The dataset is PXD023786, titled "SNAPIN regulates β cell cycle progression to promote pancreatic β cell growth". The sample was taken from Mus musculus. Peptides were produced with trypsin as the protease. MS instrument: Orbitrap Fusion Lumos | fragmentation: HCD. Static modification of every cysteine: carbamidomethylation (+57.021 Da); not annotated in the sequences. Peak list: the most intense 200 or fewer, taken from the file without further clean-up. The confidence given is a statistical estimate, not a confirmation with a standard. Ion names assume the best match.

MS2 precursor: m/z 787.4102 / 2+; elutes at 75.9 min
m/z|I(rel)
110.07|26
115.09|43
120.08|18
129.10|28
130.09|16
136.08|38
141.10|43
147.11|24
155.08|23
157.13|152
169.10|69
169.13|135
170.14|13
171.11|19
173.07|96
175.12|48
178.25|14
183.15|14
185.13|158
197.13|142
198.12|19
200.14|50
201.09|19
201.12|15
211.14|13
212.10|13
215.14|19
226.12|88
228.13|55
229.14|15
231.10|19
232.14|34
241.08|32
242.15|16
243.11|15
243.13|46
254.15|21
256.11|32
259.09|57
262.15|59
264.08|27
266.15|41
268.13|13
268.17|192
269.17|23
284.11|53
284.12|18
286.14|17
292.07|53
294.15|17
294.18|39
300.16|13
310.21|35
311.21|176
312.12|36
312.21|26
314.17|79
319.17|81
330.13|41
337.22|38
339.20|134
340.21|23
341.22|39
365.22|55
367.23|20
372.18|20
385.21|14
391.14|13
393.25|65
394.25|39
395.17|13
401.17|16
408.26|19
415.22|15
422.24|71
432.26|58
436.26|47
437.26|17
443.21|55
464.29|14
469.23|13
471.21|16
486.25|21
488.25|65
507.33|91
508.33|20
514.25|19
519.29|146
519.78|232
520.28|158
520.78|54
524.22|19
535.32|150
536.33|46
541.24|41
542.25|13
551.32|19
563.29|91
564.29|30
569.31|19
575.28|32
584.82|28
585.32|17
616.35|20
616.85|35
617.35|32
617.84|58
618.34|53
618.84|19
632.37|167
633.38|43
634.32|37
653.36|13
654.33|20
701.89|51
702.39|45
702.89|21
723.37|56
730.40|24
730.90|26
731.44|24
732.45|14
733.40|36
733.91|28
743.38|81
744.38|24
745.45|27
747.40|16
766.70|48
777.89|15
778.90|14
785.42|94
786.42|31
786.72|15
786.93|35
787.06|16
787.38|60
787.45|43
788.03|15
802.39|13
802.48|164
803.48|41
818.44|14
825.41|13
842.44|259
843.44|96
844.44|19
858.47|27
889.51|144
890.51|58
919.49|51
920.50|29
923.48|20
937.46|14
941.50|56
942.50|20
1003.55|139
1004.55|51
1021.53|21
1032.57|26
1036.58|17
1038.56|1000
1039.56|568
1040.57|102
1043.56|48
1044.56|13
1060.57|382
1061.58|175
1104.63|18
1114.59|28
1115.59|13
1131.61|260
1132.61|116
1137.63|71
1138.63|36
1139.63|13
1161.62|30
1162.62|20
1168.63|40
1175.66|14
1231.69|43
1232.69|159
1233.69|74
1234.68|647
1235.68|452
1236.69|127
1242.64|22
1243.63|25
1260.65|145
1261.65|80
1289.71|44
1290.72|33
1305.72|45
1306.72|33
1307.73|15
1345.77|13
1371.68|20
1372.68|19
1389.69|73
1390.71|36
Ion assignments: 157.13 a2, 175.12 y1, 185.13 b2, 232.14 y2, 243.11 AGN internal, 312.12 EEA-H2O internal, 314.17 b3, 319.17 y3, 330.13 EEA internal, 372.18 LEE internal, 415.22 a4, 432.26 y4, 436.26 y9-H2O^2, 443.21 b4, 486.25 a5, 514.25 b5, 519.29 y5, 632.37 y6, 633.38 y6 M+1, 743.38 y15-NH3^2, 745.45 y7, 778.90 precursor-NH3^2, 802.48 y8, 803.48 y8 M+1, 889.51 y9, 890.51 y9 M+1, 1003.55 y10, 1004.55 y10 M+1, 1043.56 y11-NH3, 1044.56 y11-NH3 M+1, 1060.57 y11, 1061.58 y11 M+1, 1114.59 y12-NH3, 1115.59 y12-NH3 M+1, 1131.61 y12, 1132.61 y12 M+1, 1242.64 y13-H2O, 1243.63 y13-NH3, 1260.65 y13, 1261.65 y13 M+1, 1371.68 y14-H2O, 1372.68 y14-H2O M+1, 1389.69 y14, 1390.71 y14 M+1
Rank 1: ALEEAGNSGILSLSGR (prob. 99%)
Modifications: none
Monoisotopic mass: 1572.8107 Da
Error: -3.1 ppm
Bonds covered: 14 of 15
Protein match: Leucine-rich repeat and calponin homology domain-containing protein 2 (Lrch2, Q3UMG5)
Protein positions: 91-106
Organism: Mus musculus
Order not shown by the fragments: A1-L2
Probable second peptide in the scan: LGPAPVPVGPLSPESR, 2+, precursor 786.94. Ions: 171.11 b2, 262.15 y2, 268.17 b3, 339.20 b4, 488.25 y4, 535.32 b6, 575.28 y5, 731.44 b8, 785.42 y7, 842.44 y8, 941.50 y9, 1038.56 y10, 1137.63 y11, 1234.68 y12, 1305.72 y13